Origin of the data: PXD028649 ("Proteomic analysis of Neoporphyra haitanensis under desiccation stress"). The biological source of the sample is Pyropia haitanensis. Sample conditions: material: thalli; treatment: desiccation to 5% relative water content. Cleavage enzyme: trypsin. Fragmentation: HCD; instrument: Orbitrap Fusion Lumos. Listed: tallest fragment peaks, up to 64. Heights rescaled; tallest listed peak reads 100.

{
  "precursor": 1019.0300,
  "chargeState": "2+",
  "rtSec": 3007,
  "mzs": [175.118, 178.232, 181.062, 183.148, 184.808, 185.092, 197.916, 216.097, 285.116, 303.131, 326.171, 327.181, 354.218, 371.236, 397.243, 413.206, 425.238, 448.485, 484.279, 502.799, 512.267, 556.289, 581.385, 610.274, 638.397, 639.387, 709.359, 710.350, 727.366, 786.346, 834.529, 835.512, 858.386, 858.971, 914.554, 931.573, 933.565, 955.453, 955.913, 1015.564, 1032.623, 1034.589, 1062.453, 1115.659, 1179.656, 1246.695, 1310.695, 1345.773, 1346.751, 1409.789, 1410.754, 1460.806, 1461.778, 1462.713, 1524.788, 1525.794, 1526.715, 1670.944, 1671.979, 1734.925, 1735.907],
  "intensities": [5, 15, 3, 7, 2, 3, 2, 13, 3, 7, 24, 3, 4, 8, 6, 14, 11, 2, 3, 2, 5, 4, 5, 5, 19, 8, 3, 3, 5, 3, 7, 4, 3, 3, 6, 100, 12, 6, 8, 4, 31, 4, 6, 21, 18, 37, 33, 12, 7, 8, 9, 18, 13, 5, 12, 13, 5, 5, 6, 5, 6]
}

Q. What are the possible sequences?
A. SQSPIDVMM(+15.99)TPPVGPLPVR (98%)

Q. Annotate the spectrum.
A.
y1: 175.118
SP internal: 185.092
b2: 216.097
b3-18: 285.116
b3: 303.131
PID internal: 326.171
y3-17: 354.218
y3: 371.236
SPID internal: 413.206
PIDV internal: 425.238
y5: 581.385
b6-18: 610.274
y6: 638.397
b7-18: 709.359
b7: 727.366
y8: 834.529
b8: 858.386
y16-18^2: 858.971
y9-17: 914.554
y9: 931.573
y10: 1032.623
y11-64: 1115.659
y11: 1179.656
y12-64: 1246.695
y12: 1310.695
y13-64: 1345.773
y13: 1409.789
y14: 1524.788
y14+i: 1525.794
y16: 1734.925

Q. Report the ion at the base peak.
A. The peak at m/z 931.573 is y9: the last 9 residues (PPVGPLPVR), charge 1+.